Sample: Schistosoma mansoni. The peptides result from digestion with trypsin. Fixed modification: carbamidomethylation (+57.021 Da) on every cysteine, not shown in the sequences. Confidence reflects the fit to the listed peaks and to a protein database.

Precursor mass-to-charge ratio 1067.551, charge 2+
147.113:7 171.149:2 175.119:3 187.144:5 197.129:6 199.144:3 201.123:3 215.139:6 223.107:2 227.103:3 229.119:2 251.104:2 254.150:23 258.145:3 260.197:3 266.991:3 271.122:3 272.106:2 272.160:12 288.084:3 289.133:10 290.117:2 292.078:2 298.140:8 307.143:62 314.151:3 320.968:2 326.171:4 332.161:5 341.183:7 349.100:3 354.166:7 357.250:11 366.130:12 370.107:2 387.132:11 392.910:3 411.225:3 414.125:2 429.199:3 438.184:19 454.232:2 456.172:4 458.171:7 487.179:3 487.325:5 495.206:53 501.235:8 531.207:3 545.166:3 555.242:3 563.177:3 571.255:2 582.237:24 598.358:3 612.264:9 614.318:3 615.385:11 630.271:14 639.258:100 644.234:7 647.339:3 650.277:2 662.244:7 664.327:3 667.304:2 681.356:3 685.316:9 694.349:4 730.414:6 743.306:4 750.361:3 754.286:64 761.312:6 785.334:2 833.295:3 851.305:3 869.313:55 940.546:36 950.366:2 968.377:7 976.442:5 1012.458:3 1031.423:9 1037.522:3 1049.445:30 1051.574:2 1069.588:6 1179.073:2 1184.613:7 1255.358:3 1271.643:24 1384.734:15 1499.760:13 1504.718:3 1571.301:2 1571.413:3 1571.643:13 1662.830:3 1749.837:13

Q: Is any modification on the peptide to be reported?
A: No modifications to list.

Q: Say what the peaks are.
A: y1 +K = 147.113; y2 +L = 260.197; y4 +NL = 487.325; y5 +Q = 615.385; y6 +D = 730.414; y8 +PL = 940.546; y9 +E = 1069.588; y10 +D = 1184.613; y11 +S = 1271.643; y12 +L = 1384.734; y13 +D = 1499.760; y14 +Y = 1662.830; y15 +S = 1749.837; b2 +IT = 215.139; b3 +G = 272.160; b7 = 750.361; y5-NH3 = 598.358; y9-H2O = 1051.574; b2-H2O = 197.129; b3-H2O = 254.150; a2 = 187.144; GIS internal = 258.145; PLD internal = 326.171; SYD internal = 366.130; PLDQ internal = 454.232; PLDQNL internal = 681.356

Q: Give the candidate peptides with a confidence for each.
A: ITGISYDLSDEPLDQNLLK
Confidence in the match: 0.99
Could also be: none close

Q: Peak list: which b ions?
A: b2, b3 and b7.

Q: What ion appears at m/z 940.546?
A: The peak at m/z 940.546 is y8: the last 8 residues (PLDQNLLK), charge 1+.

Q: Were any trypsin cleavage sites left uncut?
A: None were missed.

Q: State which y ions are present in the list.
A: y1, y2, y4, y5, y6, y8, y9, y10, y11, y12, y13, y14 and y15.